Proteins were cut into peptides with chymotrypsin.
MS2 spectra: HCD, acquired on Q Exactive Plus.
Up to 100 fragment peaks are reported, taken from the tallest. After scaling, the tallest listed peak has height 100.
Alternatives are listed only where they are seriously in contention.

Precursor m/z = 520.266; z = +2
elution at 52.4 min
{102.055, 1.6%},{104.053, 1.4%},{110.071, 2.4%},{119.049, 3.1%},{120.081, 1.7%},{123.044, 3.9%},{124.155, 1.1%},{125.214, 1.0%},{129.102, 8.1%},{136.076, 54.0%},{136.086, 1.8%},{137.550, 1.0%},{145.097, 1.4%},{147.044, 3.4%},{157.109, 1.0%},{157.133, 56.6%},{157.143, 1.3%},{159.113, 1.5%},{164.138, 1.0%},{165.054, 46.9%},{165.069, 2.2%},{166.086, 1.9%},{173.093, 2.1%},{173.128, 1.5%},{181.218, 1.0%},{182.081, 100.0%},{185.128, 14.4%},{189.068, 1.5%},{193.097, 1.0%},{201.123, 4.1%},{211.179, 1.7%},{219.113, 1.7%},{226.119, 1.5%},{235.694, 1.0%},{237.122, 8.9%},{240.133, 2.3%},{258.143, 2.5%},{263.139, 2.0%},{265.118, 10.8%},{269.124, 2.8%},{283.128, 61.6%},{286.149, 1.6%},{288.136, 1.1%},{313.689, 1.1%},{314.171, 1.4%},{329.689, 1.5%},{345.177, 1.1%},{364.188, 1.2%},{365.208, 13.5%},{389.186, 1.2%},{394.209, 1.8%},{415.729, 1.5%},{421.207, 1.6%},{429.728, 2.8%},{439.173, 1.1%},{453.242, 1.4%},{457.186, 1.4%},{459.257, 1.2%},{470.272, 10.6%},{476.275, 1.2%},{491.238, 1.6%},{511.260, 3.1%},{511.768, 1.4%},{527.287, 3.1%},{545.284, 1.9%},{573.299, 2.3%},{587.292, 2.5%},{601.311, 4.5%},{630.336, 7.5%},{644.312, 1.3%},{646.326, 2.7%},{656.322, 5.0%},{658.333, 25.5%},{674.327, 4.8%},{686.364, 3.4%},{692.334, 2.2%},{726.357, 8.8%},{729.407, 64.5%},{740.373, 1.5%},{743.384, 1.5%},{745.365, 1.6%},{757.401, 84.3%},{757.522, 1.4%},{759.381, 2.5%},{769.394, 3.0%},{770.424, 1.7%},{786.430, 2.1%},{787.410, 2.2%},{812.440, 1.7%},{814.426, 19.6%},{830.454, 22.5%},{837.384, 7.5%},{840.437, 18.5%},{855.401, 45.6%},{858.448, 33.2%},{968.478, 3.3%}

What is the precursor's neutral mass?
Evaluating 2 × (m/z − 1.00728) gives 1038.517 Da.

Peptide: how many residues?
The peptide is 9 residues long.

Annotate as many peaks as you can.
y1 182.08, y2 283.13, y6 726.36, y7 855.40, y8 968.48, b2 185.13, b3 314.17, b4 470.27, b5 601.31, b6 658.33, b7 757.40, b8 858.45, b8^2 429.73, y2-18 265.12, y3-18 364.19, y4-18 421.21, y7-18 837.38, b4-17 453.24, b7-17 740.37, b8-18 840.44, a2 157.13, a6 630.34, a7 729.41, a8 830.45, p-18^2 511.26, int(VT-28) 173.13, int(MG) 189.07, int(VT) 201.12, int(GVT-18) 240.13, int(GVT) 258.14, int(ER) 286.15, int(MGV) 288.14, int(MGVT) 389.19, imm E 102.06, imm M 104.05, imm Y 136.08

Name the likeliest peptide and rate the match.
ALERMGVTY (high)

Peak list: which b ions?
b2, b3, b4, b5, b6, b7 and b8.

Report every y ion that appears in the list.
y1, y2, y6, y7 and y8.

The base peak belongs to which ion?
You are looking at y1 at m/z 182.081, which corresponds to the last residue (Y), charge 1+.